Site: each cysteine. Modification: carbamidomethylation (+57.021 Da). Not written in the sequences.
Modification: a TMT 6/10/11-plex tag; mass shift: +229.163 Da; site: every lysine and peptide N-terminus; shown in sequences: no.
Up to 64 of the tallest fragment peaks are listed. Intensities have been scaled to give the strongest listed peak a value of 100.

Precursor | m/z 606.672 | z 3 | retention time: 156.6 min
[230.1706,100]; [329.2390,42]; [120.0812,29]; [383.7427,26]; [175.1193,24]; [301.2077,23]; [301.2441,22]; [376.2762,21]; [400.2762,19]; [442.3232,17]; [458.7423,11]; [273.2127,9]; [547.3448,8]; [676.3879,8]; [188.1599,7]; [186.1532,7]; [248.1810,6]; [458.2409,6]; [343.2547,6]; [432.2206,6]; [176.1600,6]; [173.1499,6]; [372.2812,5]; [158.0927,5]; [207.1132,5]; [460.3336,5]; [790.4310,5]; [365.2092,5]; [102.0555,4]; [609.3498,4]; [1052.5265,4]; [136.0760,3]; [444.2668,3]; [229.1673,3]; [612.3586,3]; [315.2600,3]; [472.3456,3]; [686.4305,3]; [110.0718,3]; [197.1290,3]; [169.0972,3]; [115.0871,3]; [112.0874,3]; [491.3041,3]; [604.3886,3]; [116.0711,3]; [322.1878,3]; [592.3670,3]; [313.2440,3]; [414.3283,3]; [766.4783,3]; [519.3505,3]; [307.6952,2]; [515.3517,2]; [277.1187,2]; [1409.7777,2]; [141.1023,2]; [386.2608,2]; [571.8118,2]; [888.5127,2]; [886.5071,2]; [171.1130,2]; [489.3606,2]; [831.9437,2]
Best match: AVFENFDSFKR - 99%
Mods: only the fixed ones
Formula: C79[13C]8H130N18[15N]2O22
Calculated monoisotopic mass: 1816.9878 Da
Bond coverage: 7 of 10
Measured neutral mass: 1816.994 Da
Order not fixed by the main ion series: F6-D7, S8-K10
Fragment ions: 102.0555: imm(E), 112.0874: imm(R-NH3), 120.0812: imm(F), 158.0927: y1-NH3+, 175.1193: y1+, 230.1706: intact tag, 273.2127: a1+, 301.2077: b1+, 372.2812: a2+, 383.7427: y4++, 400.2762: b2+, 515.3517: y2-NH3+, 519.3505: a3+, 547.3448: b3+, 571.8118: y7++, 592.3670: internal SFK, 676.3879: b4+, 766.4783: y4+, 790.4310: b5+, 1052.5265: b7+

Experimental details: Proteins were digested with trypsin. Fragmentation by HCD; spectra measured on Q Exactive HF.